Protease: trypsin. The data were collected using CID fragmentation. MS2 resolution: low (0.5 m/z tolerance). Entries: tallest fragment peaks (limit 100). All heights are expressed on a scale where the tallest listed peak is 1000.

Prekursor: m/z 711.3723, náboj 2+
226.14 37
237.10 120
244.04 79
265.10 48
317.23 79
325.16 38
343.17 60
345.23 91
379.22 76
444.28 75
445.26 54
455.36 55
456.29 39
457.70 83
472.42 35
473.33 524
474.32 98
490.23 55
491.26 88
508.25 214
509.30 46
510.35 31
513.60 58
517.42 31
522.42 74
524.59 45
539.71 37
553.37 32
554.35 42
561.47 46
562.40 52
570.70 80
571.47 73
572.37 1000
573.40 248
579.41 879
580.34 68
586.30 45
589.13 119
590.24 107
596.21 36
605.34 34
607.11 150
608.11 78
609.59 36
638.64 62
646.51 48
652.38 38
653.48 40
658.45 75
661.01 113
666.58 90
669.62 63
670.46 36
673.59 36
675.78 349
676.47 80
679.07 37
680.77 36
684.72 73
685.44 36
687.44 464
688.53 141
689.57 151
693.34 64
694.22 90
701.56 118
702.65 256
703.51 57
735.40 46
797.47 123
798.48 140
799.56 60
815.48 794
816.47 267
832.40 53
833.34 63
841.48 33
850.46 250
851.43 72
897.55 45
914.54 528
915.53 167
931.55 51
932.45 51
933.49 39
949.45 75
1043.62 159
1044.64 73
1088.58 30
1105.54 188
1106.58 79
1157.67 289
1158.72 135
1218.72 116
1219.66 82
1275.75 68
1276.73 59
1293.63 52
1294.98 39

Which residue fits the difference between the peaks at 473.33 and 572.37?
Observed difference: 99.04. Matching residue: valine (V). Residue mass: 99.07.

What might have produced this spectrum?
#1 TYNEVQDVRIGK, probability 99%

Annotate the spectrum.
237.10 -> a2; 265.10 -> b2; 317.23 -> y3; 379.22 -> b3; 455.36 -> y4-H2O; 457.70 -> y8^2; 473.33 -> y4; 474.32 -> y4 M+1; 490.23 -> b4-H2O; 491.26 -> b4-NH3; 508.25 -> b4; 509.30 -> b4 M+1; 554.35 -> y5-H2O; 572.37 -> y5; 573.40 -> y5 M+1; 579.41 -> y10^2; 589.13 -> b5-H2O; 661.01 -> y11^2; 687.44 -> y6; 688.53 -> y6 M+1; 702.65 -> precursor-H2O^2; 735.40 -> b6; 797.47 -> y7-H2O; 798.48 -> y7-NH3; 799.56 -> y7-NH3 M+1; 815.48 -> y7; 816.47 -> y7 M+1; 832.40 -> b7-H2O; 833.34 -> b7-NH3; 850.46 -> b7; 851.43 -> b7 M+1; 897.55 -> y8-NH3; 914.54 -> y8; 915.53 -> y8 M+1; 949.45 -> b8; 1043.62 -> y9; 1044.64 -> y9 M+1; 1088.58 -> b9-NH3; 1105.54 -> b9; 1106.58 -> b9 M+1; 1157.67 -> y10; 1158.72 -> y10 M+1; 1218.72 -> b10; 1219.66 -> b10 M+1; 1275.75 -> b11; 1276.73 -> b11 M+1